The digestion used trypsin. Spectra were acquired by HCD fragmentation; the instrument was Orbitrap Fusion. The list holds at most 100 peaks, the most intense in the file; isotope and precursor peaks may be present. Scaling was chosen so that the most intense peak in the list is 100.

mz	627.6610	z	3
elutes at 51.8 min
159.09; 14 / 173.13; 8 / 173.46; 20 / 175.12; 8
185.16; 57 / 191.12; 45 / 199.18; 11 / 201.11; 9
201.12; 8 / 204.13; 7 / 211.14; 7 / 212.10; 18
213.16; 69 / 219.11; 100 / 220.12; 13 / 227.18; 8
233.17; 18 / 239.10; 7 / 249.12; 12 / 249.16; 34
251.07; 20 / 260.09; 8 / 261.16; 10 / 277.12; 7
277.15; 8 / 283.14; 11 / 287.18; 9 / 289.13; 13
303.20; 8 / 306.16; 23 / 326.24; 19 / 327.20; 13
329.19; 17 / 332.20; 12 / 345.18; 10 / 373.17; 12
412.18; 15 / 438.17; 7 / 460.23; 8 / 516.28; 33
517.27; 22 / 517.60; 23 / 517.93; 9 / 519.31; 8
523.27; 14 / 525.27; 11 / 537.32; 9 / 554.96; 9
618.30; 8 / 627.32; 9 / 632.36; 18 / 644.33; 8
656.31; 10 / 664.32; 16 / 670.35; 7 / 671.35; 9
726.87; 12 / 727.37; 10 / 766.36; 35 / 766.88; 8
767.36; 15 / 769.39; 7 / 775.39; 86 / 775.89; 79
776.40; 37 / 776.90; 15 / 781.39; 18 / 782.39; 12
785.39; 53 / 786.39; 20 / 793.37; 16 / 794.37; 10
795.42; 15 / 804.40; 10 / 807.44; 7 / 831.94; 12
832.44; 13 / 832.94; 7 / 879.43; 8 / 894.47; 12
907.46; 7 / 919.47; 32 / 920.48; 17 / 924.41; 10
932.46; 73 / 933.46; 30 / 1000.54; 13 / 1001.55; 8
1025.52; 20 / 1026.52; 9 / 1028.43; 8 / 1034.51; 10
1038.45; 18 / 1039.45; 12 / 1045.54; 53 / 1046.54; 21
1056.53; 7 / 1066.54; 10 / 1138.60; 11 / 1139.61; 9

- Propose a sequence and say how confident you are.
  FALPNAEIMIHQPSGGAK
ID confidence: high, 99%

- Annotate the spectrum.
  b2 (219.11) | b14++ (775.39) | b14++ 13C (775.89) | a2 (191.12) | b14++ 13C2 (776.40) | y6 (516.28) | y10 (1025.52) | y8 (781.39) | internal-PNAE (412.18) | b14++ 13C3 (776.90) | b2 13C (220.12) | y16++ 13C (832.44) | y16++ (831.94) | b3 (332.20) | y9 (894.47) | y14++ (726.87) | y8 13C (782.39) | internal-PNA (283.14) | y11 (1138.60) | internal-PNAEI (525.27) | y14++ 13C (727.37) | internal-PNAEIM (656.31) | y16+++ (554.96) | y10 13C (1026.52) | y11 13C (1139.61) | b14-NH3++ (766.88) | y7 (644.33) | y2-NH3 (201.12) | y16++ 13C2 (832.94)